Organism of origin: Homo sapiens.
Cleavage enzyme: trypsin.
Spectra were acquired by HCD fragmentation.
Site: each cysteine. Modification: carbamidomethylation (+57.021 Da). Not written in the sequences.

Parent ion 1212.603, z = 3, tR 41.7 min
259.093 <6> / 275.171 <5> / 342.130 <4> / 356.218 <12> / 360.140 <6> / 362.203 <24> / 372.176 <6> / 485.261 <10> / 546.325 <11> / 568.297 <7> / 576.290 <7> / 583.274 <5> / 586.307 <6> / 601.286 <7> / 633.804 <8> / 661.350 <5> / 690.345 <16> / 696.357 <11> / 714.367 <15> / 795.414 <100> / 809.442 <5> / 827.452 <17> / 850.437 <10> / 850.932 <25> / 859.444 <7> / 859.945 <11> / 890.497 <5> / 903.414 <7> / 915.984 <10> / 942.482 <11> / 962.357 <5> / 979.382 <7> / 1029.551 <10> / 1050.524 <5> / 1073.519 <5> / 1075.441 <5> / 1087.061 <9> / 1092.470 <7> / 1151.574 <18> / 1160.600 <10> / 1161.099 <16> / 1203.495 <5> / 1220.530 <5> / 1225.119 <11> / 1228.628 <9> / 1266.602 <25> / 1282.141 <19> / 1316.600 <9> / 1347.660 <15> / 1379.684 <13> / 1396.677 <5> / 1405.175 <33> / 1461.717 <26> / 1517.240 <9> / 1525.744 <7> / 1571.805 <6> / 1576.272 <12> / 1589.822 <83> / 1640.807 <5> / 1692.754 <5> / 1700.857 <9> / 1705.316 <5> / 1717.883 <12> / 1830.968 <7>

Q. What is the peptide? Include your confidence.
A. LLEETQLDMNEFDNLLQPIIDTCTKDAISAGK [0.99]

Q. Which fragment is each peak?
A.
y15++ 795.41
y15+ 1589.82
y25++ 1405.18
y26++ 1461.72
y16-NH3++ 850.93
y12+ 1266.60
y4+ 362.20
y23++ 1282.14
y11+ 1151.57
b7+ 827.45
y21++ iso1 1161.10
y13++ 690.35
y24++ 1347.66
b6+ 714.37
y13+ 1379.68
b3+ 356.22
y16+ 1717.88
y28++ 1576.27
y16++ iso1 859.95
b8+ 942.48
y6+ 546.33
y22++ 1225.12
b6-H2O+ 696.36
y21++ 1160.60
y17++ 915.98
b4+ 485.26
y16-H2O++ 850.44
y19++ 1029.55
b11+ 1316.60
y16-NH3+ 1700.86
y27-NH3++ 1517.24
y20++ 1087.06
y12++ 633.80
y11++ 576.29
y16++ 859.44
b5-H2O+ 568.30
y17+ 1830.97
y27++ 1525.74
b5+ 586.31
int(EE) 259.09
y15-H2O+ 1571.81
int(LEE) 372.18
int(EET) 360.14
y7+ 661.35
b9+ 1073.52
b14+ 1692.75
y9+ 890.50
y30++ 1705.32
y10+ 1050.52
y3+ 275.17
b7-H2O+ 809.44
int(EET-H2O) 342.13

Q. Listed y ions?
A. y3, y4, y6, y7, y9, y10, y11, y12, y13, y15, y16, y17, y19, y20, y21, y22, y23, y24, y25, y26, y27, y28 and y30.